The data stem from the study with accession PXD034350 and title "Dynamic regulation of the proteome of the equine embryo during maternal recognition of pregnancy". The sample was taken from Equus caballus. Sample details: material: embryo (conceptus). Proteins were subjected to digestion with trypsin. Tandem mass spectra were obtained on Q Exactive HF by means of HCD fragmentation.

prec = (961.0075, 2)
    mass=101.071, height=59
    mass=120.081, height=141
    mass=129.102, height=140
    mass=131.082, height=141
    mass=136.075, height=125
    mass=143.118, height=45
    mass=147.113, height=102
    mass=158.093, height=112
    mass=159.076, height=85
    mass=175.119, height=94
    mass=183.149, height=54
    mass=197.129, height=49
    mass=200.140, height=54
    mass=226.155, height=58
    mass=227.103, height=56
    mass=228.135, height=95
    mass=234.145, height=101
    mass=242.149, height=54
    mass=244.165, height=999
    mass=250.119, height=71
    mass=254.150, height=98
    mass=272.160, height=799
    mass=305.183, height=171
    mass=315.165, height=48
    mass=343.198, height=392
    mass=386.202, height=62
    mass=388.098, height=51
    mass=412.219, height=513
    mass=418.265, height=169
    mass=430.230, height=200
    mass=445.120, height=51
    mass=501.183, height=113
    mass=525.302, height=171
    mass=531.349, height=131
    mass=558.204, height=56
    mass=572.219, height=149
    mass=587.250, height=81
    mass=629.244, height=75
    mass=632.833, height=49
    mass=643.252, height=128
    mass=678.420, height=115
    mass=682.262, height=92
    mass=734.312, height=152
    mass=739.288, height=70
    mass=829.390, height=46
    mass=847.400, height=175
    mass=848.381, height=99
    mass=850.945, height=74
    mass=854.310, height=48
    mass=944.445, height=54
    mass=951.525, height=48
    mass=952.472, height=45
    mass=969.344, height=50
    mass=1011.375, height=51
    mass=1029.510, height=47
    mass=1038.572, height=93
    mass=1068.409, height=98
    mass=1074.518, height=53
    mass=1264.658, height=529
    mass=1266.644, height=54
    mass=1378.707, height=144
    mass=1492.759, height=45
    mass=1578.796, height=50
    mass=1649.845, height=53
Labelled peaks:
m/z 244.165: a(2)
m/z 272.160: b(2)
m/z 1264.658: y(11)
m/z 412.219: b(4)-H2O
m/z 343.198: b(3)
m/z 430.230: b(4)
m/z 305.183: y(3)
m/z 525.302: b(5)-H2O
m/z 418.265: y(4)
m/z 734.312: internal-PESC[Carbamidomethyl]LF
m/z 1378.707: y(12)
m/z 120.081: imm. F
m/z 131.082: a(1)
m/z 129.102: y(1)-H2O
m/z 531.349: y(5)
m/z 678.420: y(6)
m/z 147.113: y(1)
m/z 234.145: y(2)
m/z 254.150: b(2)-H2O
m/z 228.135: internal-LN
m/z 1038.572: y(9)
m/z 159.076: b(1)
m/z 587.250: internal-PESC[Carbamidomethyl]L
m/z 386.202: internal-ASLN
m/z 227.103: internal-PE
m/z 200.140: internal-LN-CO
m/z 1649.845: y(15)
m/z 632.833: y(11)²⁺
m/z 315.165: internal-SLN
m/z 951.525: y(8)
m/z 952.472: b(9)-H2O
Interpretation: [Carbamidomethyl]-TLASLNPESC[Carbamidomethyl]LFIIASK
ID confidence: probable
Runners-up: nothing close
Modified residues: carbamidomethylation on the N-terminus and carbamidomethylation on C10
Mass error: -1.1 ppm
Cleavages seen: 14 of 16
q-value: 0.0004
Observed mass: 1920.000 Da